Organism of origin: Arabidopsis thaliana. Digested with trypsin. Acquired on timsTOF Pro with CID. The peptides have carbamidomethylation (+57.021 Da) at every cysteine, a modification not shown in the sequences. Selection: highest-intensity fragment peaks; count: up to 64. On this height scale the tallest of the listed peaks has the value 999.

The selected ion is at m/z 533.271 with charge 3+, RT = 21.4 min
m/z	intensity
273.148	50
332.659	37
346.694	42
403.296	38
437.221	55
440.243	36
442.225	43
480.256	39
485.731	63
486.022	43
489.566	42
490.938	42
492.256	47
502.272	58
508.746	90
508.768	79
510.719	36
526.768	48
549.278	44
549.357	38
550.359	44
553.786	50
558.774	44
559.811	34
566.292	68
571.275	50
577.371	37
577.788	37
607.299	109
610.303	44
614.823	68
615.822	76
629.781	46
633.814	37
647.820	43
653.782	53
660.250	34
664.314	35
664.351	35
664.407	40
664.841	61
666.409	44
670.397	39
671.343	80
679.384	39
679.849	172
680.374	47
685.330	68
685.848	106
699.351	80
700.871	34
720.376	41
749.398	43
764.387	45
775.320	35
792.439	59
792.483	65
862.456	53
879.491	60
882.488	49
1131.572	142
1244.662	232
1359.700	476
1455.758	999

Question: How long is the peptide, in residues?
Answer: 14 residues in total.

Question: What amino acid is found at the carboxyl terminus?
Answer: It is lysine (K).

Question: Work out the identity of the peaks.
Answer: 549.36 y4, 792.44 y6, 879.49 y7, 440.24 y7++, 508.77 y8++, 1131.57 y9, 566.29 y9++, 1244.66 y10, 679.85 y11++, 1455.76 y12, 862.46 y7-NH3, 671.34 y11-NH3++, 664.31 int PNIDHS

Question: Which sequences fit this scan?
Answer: AAPNIDHSQDFVRK
Conf.: firm